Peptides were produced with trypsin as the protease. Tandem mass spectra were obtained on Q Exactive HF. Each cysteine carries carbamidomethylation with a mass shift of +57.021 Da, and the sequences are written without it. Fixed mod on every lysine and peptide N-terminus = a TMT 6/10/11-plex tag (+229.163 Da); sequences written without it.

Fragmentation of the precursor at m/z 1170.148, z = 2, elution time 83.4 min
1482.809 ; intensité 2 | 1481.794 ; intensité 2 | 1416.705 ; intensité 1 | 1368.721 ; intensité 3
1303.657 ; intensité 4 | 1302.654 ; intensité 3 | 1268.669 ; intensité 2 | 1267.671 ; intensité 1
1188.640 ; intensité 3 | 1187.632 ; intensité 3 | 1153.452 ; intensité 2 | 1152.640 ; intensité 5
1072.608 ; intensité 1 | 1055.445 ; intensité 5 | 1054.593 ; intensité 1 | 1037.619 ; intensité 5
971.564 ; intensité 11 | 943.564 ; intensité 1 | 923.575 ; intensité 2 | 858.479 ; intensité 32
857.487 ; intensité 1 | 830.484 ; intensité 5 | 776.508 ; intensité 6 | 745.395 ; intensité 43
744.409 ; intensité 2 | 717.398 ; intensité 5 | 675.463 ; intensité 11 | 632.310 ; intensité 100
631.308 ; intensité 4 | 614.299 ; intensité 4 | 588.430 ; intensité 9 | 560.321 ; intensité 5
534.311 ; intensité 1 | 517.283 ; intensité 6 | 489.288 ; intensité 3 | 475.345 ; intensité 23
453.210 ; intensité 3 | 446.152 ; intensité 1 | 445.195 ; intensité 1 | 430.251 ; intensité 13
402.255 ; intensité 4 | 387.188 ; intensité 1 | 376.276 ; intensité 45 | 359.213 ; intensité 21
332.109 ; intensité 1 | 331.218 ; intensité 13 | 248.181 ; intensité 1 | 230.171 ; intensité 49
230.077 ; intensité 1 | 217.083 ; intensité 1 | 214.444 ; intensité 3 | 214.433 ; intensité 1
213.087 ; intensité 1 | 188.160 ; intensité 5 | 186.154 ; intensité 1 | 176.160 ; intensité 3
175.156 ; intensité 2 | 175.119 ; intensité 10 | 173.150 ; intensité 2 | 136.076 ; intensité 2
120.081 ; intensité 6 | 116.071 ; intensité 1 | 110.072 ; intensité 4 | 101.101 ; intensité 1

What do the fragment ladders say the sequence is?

Neutral mass 2338.281 Da (precursor m/z 1170.148, 2+).

y series, C-terminal end first, starting from the mass of water plus a proton (19.018):
y1 376.276: +357.258 = K(+229.16)
y2 475.345: +99.069 = V
y3 588.430: +113.085 = L/I
y4 675.463: +87.033 = S
y5 776.508: +101.045 = T
y6 923.575: +147.067 = F
y7 1037.619: +114.044 = N
y8 1152.640: +115.021 = D
y9 1267.671: +115.031 = D
y10 1368.721: +101.050 = T
y11 1481.794: +113.073 = L/I
Remainder from the last y ion to MH+: 857.49 = a stretch that the mass alone does not identify

b ladder from the N-terminus, baseline proton = 1.007:
b1 359.213: +358.206 = E with the terminal +229.16
b2 430.251: +71.038 = A
b3 517.283: +87.032 = S
b4 632.310: +115.027 = D
b5 745.395: +113.085 = L/I
b6 858.479: +113.084 = L/I
b7 971.564: +113.085 = L/I
b8 1072.608: +101.044 = T
b9 1187.632: +115.024 = D
b10 1302.654: +115.022 = D
b11 1416.705: +114.051 = N

The match is the peptide EASDIILTDDNFTSIVK. Its calculated mass is 2338.267 Da. These steps cannot tell L from I.

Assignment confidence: 99%
Peaks accounted for:
b4: 632.310
whole tag: 230.171
y1: 376.276
b5: 745.395
b6: 858.479
y2: 475.345
b1: 359.213
a1: 331.218
b2: 430.251
b7: 971.564
y4: 675.463
y3: 588.430
b3: 517.283
y5: 776.508
Imm-F: 120.081
y7: 1037.619
a5: 717.398
a6: 830.484
y8: 1152.640
b4-H2O: 614.299
b10 13C: 1303.657
a2: 402.255
y10: 1368.721
b9 13C: 1188.640
b9: 1187.632
a3: 489.288
b10: 1302.654
y11 13C: 1482.809
y9 13C: 1268.669
y6: 923.575
y11: 1481.794
b11: 1416.705
y9: 1267.671
int(LTDD): 445.195
int(DN): 230.077
int(ASDI): 387.188
a7: 943.564
b8-H2O: 1054.593
int(TDDN): 446.152
b8: 1072.608
int(TD): 217.083
int(TDD): 332.109